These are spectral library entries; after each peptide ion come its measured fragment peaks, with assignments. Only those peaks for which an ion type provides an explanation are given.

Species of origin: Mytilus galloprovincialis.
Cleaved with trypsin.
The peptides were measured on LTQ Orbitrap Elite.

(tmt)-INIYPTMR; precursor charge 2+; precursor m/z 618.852
136.076	37 [immonium Y]
158.092	9 [y1-NH3]
175.119	42 [y1]
230.170	100 [tag ion]
289.133	14 [y2-NH3]
306.160	8 [y2]
315.259	16 [a1]
343.254	21 [b1]
390.182	5 [y3-NH3]
429.304	4 [a2]
457.297	57 [b2]
487.234	33 [y4-NH3]
504.261	15 [y4]
542.387	34 [a3]
570.381	64 [b3]
650.300	8 [y5-NH3]
667.324	15 [y5]
705.451	8 [a4]
733.445	48 [b4]
780.412	15 [y6]
876.442	5 [y7-H2O]
877.421	8 [y7-NH3]
894.451	37 [y7]
Probability correct: 0.99

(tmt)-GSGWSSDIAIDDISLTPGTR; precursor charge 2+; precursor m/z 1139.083
175.119	11 [y1]
230.171	20 [tag ion]
346.227	9 [a2]
374.223	12 [b2]
413.216	14 [y4-NH3]
430.241	26 [y4]
704.354	12 [b5]
731.406	8 [y7]
791.394	15 [b6]
844.491	69 [y8]
906.415	100 [b7]
959.513	36 [y9]
1019.503	15 [b8]
1090.536	32 [b9]
1258.659	25 [y12]
1318.638	16 [b11]
1371.743	45 [y13]
1433.670	37 [b12]
1573.814	14 [y15]
1660.817	28 [y16]
Probability correct: 0.99